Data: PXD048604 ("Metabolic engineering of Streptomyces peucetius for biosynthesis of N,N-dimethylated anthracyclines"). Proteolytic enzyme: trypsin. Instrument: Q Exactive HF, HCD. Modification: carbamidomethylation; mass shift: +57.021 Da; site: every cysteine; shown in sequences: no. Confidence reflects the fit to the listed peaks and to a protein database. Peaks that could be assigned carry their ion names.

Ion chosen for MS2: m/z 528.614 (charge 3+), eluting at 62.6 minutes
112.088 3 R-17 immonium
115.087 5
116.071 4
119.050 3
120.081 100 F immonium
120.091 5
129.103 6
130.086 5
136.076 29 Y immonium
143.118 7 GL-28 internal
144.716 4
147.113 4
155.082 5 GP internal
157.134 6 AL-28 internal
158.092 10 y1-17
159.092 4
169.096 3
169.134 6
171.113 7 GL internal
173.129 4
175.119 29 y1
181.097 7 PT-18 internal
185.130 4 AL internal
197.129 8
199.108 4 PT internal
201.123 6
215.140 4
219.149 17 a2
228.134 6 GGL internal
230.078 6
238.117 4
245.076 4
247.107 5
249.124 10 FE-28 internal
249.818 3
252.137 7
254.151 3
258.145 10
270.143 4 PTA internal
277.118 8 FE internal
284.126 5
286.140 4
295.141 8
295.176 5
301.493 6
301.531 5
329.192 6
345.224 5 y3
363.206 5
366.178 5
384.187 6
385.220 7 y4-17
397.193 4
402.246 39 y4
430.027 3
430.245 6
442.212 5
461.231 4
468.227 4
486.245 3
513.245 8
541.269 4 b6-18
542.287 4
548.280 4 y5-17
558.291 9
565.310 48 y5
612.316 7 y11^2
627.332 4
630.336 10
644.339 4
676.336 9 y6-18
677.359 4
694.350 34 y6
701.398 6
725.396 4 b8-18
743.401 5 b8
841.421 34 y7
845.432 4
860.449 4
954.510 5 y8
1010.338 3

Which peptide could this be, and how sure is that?
VFGGPTALFEYGGLR
Confidence: near certain